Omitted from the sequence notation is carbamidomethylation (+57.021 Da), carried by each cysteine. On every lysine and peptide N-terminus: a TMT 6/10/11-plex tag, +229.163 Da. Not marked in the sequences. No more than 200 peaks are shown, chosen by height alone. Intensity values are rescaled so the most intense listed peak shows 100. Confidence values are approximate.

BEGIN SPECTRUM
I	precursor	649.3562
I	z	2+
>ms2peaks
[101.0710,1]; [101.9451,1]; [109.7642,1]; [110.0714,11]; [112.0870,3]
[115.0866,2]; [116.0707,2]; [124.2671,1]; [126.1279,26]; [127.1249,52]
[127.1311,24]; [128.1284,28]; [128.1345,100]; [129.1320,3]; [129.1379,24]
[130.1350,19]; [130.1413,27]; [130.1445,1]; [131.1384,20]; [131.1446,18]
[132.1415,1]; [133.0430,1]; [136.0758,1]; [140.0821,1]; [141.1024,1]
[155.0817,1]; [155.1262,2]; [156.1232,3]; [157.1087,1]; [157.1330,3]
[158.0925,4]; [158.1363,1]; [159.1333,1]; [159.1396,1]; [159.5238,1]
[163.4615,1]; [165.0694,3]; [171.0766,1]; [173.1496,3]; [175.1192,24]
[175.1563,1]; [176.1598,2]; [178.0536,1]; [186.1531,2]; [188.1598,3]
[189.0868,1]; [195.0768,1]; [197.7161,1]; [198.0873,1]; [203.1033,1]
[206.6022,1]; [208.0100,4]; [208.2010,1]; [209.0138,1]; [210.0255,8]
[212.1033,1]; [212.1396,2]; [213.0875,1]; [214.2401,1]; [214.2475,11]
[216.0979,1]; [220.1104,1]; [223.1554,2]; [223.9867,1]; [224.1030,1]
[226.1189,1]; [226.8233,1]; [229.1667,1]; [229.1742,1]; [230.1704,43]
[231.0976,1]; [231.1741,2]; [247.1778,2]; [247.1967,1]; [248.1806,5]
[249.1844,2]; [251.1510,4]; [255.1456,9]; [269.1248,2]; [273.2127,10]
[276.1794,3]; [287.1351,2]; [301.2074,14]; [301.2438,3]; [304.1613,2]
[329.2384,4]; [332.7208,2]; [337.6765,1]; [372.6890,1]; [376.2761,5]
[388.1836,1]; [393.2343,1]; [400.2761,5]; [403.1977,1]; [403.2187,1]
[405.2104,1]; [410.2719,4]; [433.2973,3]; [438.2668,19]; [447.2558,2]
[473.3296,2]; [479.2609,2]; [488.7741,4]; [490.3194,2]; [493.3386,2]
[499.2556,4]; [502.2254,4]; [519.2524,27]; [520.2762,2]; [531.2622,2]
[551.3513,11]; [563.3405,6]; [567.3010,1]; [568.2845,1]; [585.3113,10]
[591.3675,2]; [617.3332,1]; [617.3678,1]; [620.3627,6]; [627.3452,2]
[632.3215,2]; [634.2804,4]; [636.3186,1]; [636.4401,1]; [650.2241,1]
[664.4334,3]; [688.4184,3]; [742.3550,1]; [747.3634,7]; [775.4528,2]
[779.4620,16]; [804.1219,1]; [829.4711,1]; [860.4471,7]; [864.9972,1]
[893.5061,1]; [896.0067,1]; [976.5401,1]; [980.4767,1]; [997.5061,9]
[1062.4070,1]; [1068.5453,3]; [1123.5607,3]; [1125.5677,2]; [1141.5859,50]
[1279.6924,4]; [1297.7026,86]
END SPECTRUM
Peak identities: y1+ +R = 175.1192 | y2+ +E = 304.1613 | y3+ +T = 405.2104 | y4+ +N = 519.2524 | y5+ +D = 634.2804 | y6+ +L = 747.3634 | y7+ +L = 860.4471 | y8+ +H = 997.5061 | y8++ = 499.2556 | b1+ +A = 301.2074 | b2+ +H = 438.2668 | b3+ +L = 551.3513 | b4+ +L = 664.4334 | b4++ = 332.7208 | b5+ +D = 779.4620 | b6+ +N = 893.5061 | b6++ = 447.2558 | y1-H2O+ = 157.1087 | y1-NH3+ = 158.0925 | y2-NH3+ = 287.1351 | y3-NH3+ = 388.1836 | y4-NH3+ = 502.2254 | y8-NH3+ = 980.4767 | b7-H2O+ = 976.5401 | b7-H2O++ = 488.7741 | a1+ = 273.2127 | a2+ = 410.2719 | a4+ = 636.4401 | p+ = 1297.7026 | int HLLD = 479.2609 | imm. H = 110.0714 | imm. R-NH3 = 112.0870 | whole tag = 230.1704 | reporter ion = 126.1279 | reporter ion = 127.1249 | reporter ion = 127.1311 | reporter ion = 128.1284 | reporter ion = 128.1345 | reporter ion = 129.1320 | reporter ion = 129.1379 | reporter ion = 130.1350 | reporter ion = 130.1413 | reporter ion = 130.1445 | reporter ion = 131.1384 | reporter ion = 131.1446 | reporter ion isotope = 132.1415 | whole tag isotope = 231.1741
Possible sequences:
* AHLLDNTER | confident, 99%
Modifications: only the fixed ones | Monoisotopic mass: 1296.6989 Da | Backbone bonds with an ion: 8 of 8 | Protein match: Vesicle transport through interaction with t-SNAREs homolog 1A (VTI1A, Q96AJ9) | Residues whose order the peaks leave open: none

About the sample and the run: The sample was obtained from Homo sapiens. Sample conditions: material: esophageal biopsy; multiplexed: Barrett's esophagus, paired adjacent normal and non-Barrett's control biopsies. The peptides result from digestion with trypsin. Acquisition instrument: Q Exactive HF-X. Where isotope peaks gave a fragment's charge, it was converted to its singly charged m/z.